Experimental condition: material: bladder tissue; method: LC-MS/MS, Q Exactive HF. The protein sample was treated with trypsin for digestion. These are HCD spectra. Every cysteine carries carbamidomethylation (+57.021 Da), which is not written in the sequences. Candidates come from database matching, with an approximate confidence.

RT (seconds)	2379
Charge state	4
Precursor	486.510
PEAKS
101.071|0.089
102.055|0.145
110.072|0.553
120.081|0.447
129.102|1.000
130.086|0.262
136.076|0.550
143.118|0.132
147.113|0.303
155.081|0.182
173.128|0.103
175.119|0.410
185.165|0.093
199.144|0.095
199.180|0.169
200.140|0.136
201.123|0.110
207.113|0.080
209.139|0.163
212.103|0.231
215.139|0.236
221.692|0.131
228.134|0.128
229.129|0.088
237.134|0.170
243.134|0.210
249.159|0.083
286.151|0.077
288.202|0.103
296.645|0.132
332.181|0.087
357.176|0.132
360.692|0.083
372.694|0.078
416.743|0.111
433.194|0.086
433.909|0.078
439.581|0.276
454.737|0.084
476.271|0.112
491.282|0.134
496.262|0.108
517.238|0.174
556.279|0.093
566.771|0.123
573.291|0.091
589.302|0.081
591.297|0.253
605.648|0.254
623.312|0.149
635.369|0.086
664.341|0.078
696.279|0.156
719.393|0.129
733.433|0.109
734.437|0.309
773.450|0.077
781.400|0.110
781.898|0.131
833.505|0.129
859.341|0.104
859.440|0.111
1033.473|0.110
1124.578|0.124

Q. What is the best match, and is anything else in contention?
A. KPGVSGHGVYELKDESLK - 0.99

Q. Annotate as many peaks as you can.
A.
147.113	y1
476.271	y4
591.297	y5
719.393	y6
416.743	y7 2+
1124.578	y9
781.400	y14 2+
859.440	y16 2+
573.291	y16 3+
605.648	y17 3+
332.181	b7 2+
360.692	b8 2+
556.279	b11 2+
129.102	y1-H2O
130.086	y1-NH3
102.055	immonium E
110.072	immonium H
136.076	immonium Y
781.898	y14 2+ 13C

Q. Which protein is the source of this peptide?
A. E3 ubiquitin-protein ligase UBR1 (UBR1, Q8IWV7), residues 812 to 829.